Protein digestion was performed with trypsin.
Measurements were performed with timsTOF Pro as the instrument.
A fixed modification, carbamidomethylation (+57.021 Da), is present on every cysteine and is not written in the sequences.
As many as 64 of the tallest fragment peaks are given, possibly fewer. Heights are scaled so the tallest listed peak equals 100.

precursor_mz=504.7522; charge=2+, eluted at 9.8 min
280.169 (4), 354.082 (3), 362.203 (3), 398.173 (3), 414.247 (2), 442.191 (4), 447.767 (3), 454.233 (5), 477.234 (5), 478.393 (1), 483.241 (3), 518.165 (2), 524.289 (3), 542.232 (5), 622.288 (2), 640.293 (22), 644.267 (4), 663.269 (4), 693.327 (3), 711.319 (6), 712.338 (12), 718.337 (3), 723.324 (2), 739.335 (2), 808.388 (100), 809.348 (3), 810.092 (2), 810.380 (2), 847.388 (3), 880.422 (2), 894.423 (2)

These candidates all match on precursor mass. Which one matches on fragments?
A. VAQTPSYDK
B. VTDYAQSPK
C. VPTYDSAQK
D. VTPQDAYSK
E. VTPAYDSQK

Option E.

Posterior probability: 99%
Peak labels: 280.169 b3-H2O, 362.203 y3, 477.234 y4, 622.288 y5-H2O, 640.293 y5, 693.327 y6-H2O, 711.319 y6, 808.388 y7